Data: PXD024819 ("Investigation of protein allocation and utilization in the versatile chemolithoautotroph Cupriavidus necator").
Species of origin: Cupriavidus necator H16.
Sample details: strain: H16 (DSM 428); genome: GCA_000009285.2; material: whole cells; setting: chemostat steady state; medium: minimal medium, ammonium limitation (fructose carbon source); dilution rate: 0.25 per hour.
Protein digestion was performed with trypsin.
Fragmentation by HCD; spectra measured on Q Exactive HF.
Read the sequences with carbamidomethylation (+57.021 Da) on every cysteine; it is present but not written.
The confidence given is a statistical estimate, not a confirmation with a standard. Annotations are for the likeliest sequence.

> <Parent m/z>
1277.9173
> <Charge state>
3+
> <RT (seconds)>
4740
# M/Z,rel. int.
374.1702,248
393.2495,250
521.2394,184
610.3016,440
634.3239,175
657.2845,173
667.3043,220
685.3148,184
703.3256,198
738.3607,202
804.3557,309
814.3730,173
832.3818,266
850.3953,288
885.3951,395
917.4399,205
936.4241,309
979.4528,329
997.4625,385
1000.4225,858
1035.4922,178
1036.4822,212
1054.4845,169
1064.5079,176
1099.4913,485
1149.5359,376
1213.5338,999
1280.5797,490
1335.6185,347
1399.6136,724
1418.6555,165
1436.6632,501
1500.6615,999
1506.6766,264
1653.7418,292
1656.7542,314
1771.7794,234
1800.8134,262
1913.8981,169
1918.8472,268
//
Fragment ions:
  393.2495 y_3
  610.3016 y_5
  738.3607 y_6
  885.3951 y_7
  1000.4225 y_8
  1099.4913 y_9
  1213.5338 y_10
  1399.6136 y_11
  1500.6615 y_12
  1656.7542 y_14
  1771.7794 y_15
  1918.8472 y_16
  703.3256 b_8
  850.3953 b_9
  997.4625 b_10
  1054.4845 b_11
  1280.5797 b_13
  1506.6766 b_15
  1653.7418 b_16
  1800.8134 b_17
  1913.8981 b_18
  936.4241 y_8-64
  1035.4922 y_9-64
  1149.5359 y_10-64
  1335.6185 y_11-64
  1436.6632 y_12-64
  685.3148 b_8-18
  832.3818 b_9-18
  979.4528 b_10-18
  1036.4822 b_11-18
  374.1702 int(PEF)
  521.2394 int(PEFF)
  634.3239 int(PEFFI)
Best match: STGLGDTAFFGPEPEFFIFDGVTWNVDM(ox)QGCFVK (prob. 0.99)
Modified residues: oxidation on M28
Theoretical neutral mass: 3830.7273 Da
Precursor mass error: +0.7 ppm
Intensity explained: 89%
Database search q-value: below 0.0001
Protein match: Glutamine synthetase (glnA1, Q0K990)
Neutral mass: 3830.730 Da